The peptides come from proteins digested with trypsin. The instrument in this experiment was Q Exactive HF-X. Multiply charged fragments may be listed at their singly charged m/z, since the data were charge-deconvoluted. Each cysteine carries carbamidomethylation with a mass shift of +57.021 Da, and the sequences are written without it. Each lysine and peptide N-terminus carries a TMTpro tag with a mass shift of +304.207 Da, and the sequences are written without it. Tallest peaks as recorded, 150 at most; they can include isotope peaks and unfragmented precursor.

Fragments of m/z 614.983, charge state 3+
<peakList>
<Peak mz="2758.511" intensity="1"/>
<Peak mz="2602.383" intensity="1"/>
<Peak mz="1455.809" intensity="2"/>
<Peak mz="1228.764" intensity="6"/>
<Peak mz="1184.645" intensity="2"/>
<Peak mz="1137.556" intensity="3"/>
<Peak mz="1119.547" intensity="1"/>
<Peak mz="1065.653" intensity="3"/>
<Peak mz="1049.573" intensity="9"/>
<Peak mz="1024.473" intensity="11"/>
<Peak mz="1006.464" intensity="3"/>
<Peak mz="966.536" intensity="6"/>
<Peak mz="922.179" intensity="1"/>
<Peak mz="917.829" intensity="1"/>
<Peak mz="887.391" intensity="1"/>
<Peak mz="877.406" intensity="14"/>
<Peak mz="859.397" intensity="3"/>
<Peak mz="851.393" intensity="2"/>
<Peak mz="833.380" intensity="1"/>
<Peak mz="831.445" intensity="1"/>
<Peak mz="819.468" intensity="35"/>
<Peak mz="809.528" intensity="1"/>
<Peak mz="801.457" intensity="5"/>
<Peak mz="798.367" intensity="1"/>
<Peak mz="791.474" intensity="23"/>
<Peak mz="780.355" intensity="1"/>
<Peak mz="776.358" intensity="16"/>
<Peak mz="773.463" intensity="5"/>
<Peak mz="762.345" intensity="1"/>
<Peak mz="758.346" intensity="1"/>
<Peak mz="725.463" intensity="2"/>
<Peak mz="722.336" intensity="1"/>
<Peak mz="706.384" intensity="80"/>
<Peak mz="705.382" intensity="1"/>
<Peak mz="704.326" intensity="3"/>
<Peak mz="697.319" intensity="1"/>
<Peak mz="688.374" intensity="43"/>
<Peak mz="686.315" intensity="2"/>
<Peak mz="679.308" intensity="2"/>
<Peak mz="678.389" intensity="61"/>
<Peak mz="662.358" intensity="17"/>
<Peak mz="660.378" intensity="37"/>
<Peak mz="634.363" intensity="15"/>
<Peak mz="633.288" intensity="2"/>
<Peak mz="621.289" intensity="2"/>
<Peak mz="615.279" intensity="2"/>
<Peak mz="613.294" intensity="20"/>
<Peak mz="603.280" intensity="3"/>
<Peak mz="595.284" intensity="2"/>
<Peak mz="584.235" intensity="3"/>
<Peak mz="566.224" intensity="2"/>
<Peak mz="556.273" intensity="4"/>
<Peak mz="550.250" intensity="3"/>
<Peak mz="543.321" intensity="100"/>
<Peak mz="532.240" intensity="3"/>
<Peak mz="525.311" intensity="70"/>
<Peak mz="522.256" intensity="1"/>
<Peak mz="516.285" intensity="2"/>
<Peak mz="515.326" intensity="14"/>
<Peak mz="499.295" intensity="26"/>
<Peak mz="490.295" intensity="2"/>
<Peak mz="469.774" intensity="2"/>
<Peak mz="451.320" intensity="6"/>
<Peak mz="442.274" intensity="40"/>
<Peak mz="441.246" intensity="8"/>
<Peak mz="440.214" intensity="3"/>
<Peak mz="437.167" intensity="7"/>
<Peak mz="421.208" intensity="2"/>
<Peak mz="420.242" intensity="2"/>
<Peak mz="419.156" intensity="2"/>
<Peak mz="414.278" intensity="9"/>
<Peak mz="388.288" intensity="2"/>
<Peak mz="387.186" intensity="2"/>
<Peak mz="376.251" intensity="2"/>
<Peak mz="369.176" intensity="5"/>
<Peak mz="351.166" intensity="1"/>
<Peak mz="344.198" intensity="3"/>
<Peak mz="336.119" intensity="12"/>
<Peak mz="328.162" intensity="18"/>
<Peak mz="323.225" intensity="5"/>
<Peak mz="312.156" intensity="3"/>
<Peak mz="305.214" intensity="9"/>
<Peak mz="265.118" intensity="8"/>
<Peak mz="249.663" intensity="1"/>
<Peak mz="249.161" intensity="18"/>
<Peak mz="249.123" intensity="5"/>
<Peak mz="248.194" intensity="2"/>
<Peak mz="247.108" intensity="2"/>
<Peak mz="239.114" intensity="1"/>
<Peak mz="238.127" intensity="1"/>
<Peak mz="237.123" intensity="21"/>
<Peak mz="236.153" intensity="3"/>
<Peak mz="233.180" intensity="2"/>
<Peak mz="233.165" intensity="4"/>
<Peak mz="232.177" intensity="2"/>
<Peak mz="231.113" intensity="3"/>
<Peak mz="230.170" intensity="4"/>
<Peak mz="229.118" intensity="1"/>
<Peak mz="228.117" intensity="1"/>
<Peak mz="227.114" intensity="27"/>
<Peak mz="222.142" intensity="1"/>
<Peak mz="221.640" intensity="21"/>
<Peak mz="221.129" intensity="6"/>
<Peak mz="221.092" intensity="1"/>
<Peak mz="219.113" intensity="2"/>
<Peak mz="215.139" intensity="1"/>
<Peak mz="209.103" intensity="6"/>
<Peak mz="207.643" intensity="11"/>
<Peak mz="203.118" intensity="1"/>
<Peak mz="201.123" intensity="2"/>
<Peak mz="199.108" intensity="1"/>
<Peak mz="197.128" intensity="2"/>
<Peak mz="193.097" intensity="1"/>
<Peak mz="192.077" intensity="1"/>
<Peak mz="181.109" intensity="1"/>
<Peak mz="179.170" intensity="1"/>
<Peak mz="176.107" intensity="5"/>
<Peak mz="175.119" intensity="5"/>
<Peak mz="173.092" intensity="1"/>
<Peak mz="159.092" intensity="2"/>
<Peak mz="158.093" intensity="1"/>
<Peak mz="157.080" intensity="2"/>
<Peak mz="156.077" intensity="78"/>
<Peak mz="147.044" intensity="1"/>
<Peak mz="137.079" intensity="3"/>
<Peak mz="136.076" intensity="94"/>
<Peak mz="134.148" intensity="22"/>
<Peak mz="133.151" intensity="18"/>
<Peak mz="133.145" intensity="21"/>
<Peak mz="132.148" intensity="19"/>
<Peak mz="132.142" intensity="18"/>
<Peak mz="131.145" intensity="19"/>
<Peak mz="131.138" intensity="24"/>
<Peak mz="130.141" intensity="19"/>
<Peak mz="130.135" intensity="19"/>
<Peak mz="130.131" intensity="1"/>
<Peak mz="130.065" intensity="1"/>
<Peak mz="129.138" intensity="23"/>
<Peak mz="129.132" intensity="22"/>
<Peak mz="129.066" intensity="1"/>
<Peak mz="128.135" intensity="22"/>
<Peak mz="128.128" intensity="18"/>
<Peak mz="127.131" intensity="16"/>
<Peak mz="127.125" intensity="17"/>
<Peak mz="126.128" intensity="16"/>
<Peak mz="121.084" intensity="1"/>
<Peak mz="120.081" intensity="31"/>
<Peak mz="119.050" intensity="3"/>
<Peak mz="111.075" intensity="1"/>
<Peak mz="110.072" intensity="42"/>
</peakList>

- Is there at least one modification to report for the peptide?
  None to report.

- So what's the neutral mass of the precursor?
  1841.927 Da [(m/z − 1.00728) × 3].

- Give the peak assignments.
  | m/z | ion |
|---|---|
| 110.072 | Imm-H |
| 111.075 | Imm-H M+1 |
| 120.081 | Imm-F |
| 121.084 | Imm-F M+1 |
| 126.128 | tag reporter |
| 127.125 | tag reporter |
| 127.131 | tag reporter |
| 128.128 | tag reporter |
| 128.135 | tag reporter |
| 129.132 | tag reporter |
| 129.138 | tag reporter |
| 130.131 | tag reporter |
| 130.135 | tag reporter |
| 130.141 | tag reporter |
| 131.138 | tag reporter |
| 131.145 | tag reporter |
| 132.142 | tag reporter |
| 132.148 | tag reporter |
| 133.145 | tag reporter |
| 133.151 | tag reporter |
| 134.148 | tag reporter |
| 136.076 | Imm-Y |
| 137.079 | Imm-Y M+1 |
| 156.077 | y1 |
| 157.080 | y1 M+1 |
| 173.092 | internal TA |
| 193.097 | internal YG-CO |
| 197.128 | internal LT-H2O |
| 201.123 | internal DL-CO |
| 209.103 | y2-H2O |
| 215.139 | internal LT |
| 221.092 | internal YG |
| 221.129 | y4 2+ |
| 221.640 | b1 2+ |
| 222.142 | b1 2+ M+1 |
| 227.114 | y2 |
| 228.117 | y2 M+1 |
| 229.118 | internal DL |
| 231.113 | internal FT-H2O |
| 237.123 | internal TY-CO |
| 238.127 | internal TY-CO M+1 |
| 247.108 | internal TY-H2O |
| 249.123 | internal FT |
| 265.118 | internal TY |
| 305.214 | tag ion |
| 328.162 | y3 |
| 336.119 | internal YGD |
| 387.186 | internal GDLT |
| 414.278 | a1 |
| 437.167 | internal TYGD |
| 441.246 | y4 |
| 442.274 | b1 |
| 515.326 | a2 |
| 525.311 | b2-H2O |
| 543.321 | b2 |
| 556.273 | y5 |
| 595.284 | y6-H2O |
| 613.294 | y6 |
| 678.389 | a3 |
| 688.374 | b3-H2O |
| 706.384 | b3 |
| 758.346 | y7-H2O |
| 776.358 | y7 |
| 791.474 | a4 |
| 801.457 | b4-H2O |
| 819.468 | b4 |
| 859.397 | y8-H2O |
| 877.406 | y8 |
| 966.536 | b5 |
| 1006.464 | y9-H2O |
| 1024.473 | y9 |
| 1049.573 | b6-H2O |
| 1119.547 | y10-H2O |
| 1137.556 | y10 |

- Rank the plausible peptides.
  HTYIFTYGDLTAH
Estimated confidence: 0.99